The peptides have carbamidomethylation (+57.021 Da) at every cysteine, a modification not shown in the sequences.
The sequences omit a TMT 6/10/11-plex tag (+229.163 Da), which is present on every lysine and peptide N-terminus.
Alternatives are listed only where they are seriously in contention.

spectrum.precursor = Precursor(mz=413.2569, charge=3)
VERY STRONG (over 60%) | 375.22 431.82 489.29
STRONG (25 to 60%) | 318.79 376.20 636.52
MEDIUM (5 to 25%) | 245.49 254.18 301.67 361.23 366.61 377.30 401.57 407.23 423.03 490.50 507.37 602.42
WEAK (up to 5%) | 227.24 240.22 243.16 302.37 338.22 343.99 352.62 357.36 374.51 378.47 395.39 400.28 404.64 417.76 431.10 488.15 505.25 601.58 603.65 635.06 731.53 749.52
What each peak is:
* 489.29 = y2 +IK
* 245.49 = y2 2+
* 602.42 = y3 +I
* 301.67 = y3 2+
* 636.52 = b4
* 318.79 = b4 2+
* 749.52 = b5 +I
* 375.22 = b5 2+
* 366.61 = b5-H2O 2+ or b5-NH3 2+
* 423.03 = b6-H2O 2+ or y6-NH3 2+
* 407.23 = prec-H2O 3+
Peptide call: FGSDIIK
Reliability: leaning
Measured neutral mass: 1236.749 Da

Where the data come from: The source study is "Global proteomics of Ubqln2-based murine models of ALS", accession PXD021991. Organisms in this study: Homo sapiens and Mus musculus. Recorded for this sample: material: hippocampus; tmt channels: Ubqln2 knockout and wild type littermates mixed; method: TMT10-plex SPS-MS3, Orbitrap Fusion; fraction: 1. The enzyme used for digestion was trypsin. Frag. method: CID. Fragment m/z values are accurate only to about 0.5.